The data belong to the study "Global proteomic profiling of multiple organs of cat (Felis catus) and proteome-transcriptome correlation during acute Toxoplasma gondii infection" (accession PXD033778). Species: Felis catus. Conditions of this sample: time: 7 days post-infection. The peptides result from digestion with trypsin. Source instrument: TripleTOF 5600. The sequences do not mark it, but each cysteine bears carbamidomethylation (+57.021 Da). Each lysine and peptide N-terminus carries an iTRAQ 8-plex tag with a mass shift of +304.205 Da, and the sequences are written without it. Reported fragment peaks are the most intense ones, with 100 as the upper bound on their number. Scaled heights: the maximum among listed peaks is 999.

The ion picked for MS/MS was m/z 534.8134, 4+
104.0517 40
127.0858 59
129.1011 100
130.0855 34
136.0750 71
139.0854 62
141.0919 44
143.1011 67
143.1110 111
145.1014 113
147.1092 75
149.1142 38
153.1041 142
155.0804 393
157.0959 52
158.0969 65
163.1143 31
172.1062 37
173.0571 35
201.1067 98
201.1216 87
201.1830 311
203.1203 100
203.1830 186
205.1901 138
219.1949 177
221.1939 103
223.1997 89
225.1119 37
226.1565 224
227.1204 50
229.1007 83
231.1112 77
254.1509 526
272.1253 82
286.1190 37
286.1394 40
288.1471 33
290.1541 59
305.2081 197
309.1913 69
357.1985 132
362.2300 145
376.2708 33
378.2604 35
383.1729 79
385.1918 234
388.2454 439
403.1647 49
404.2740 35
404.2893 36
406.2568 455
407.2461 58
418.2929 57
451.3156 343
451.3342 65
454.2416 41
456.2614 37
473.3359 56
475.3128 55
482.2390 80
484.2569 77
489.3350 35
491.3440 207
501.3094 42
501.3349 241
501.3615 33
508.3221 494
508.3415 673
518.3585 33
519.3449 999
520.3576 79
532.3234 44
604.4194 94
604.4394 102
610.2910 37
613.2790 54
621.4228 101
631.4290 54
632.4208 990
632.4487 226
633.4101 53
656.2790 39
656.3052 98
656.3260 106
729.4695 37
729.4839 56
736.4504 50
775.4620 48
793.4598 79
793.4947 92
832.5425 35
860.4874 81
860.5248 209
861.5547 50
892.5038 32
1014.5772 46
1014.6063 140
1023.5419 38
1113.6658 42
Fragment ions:
ion	m/z
imm M	104.0517
PGV internal	254.1509
VGD internal	272.1253
GDI internal	286.1394
a1	378.2604
PMPG internal	383.1729
MPGV internal	385.1918
MVGD internal	403.1647
b1	406.2568
y1	451.3156
PGVMV internal	484.2569
a2	491.3440
b2-H2O	501.3349
y2	508.3415
b2	519.3449
a3	604.4394
y3	621.4228
b3	632.4208
b4	729.4839
y4	736.4504
y5-H2O	775.4620
y5	793.4598
b5	860.5248
b7	1014.6063
b8	1113.6658
Peptide call: TLLPMPGVMVGDIGK
ID confidence: 99%
PTMs: only the fixed ones; Matched intensity: 46%; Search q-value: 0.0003; Protein: Acyl-coenzyme A oxidase (ACOX3, A0ABI7Z2U2); Organism: Felis catus; Measured neutral mass: 2135.224 Da; Order not fixed by the main ion series: P6-G7, M9-V10